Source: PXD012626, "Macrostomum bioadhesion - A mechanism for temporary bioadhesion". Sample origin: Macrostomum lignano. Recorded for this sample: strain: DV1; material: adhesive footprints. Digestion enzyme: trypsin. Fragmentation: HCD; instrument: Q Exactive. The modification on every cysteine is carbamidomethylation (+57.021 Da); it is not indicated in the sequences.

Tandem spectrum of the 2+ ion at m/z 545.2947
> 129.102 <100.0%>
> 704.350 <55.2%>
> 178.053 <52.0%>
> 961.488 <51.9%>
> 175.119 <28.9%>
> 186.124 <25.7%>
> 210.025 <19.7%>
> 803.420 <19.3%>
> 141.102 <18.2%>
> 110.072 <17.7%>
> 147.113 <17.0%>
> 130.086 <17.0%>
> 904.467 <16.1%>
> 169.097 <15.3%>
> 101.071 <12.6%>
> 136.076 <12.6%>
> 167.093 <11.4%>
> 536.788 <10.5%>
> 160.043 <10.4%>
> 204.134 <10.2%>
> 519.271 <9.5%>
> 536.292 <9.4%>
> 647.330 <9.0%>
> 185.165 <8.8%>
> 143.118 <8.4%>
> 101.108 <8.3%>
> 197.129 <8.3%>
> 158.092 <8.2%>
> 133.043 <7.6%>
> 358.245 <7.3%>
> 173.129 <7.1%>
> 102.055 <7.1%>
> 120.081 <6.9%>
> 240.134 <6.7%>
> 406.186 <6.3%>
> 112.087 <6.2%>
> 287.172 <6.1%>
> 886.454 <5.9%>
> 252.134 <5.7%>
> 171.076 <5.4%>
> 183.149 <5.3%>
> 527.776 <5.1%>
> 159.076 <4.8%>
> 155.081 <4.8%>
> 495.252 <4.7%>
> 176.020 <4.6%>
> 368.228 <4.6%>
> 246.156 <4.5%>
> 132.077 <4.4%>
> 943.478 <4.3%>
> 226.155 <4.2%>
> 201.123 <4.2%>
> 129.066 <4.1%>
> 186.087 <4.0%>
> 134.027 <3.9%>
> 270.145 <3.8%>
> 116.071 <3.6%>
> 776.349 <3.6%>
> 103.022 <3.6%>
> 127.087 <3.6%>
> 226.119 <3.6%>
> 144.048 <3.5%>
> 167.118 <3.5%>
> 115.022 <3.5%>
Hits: {"KGTVGQICAR": "firm, 99%"}
Modifications: only the fixed ones
Chemical formula: C44H80N16O14S
Theoretical neutral mass: 1088.5761 Da
Intensity explained: 43%
Precursor neutral mass: 1088.575 Da
Peaks accounted for:
* 101.071 = immonium Q
* 101.108 = a1
* 112.087 = immonium R-NH3
* 133.043 = immonium C(cam)
* 158.092 = y1-NH3
* 169.097 = b2-NH3
* 175.119 = y1
* 186.124 = b2
* 246.156 = y2
* 270.145 = b3-NH3
* 287.172 = b3
* 368.228 = b4-H2O
* 406.186 = y3
* 519.271 = y4
* 536.292 = p-H2O 2+
* 536.788 = p-NH3 2+
* 647.330 = y5
* 704.350 = y6
* 803.420 = y7
* 886.454 = y8-H2O
* 904.467 = y8
* 943.478 = y9-H2O
* 961.488 = y9